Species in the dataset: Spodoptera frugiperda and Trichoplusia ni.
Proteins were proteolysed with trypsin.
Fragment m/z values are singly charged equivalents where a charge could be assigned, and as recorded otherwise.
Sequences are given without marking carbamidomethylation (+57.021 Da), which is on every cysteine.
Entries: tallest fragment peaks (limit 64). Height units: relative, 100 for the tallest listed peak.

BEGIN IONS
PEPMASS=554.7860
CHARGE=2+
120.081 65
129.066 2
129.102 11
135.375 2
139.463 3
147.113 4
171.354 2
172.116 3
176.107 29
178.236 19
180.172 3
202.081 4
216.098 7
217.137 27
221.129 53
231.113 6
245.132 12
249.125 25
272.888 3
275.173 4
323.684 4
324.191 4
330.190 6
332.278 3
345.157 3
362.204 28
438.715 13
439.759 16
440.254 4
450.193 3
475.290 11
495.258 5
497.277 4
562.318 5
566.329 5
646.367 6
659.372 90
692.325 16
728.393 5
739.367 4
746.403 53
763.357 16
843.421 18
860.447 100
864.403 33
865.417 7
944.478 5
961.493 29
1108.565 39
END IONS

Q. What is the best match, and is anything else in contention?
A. FTNSPSISQK
Reliability: 99%
Lower-ranked matches: none

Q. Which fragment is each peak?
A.
- imm(F), 120.081
- y1-H2O, 129.102
- y1, 147.113
- internal NS, 202.081
- internal TN, 216.098
- a2, 221.129
- b2-H2O, 231.113
- b2, 249.125
- y2, 275.173
- y6^2, 330.190
- b3-H2O, 345.157
- y3, 362.204
- b4, 450.193
- y4, 475.290
- y5, 562.318
- y6, 659.372
- y7-H2O, 728.393
- y7, 746.403
- y8-NH3, 843.421
- y8, 860.447
- y9-NH3, 944.478
- y9, 961.493
- parent, 1108.565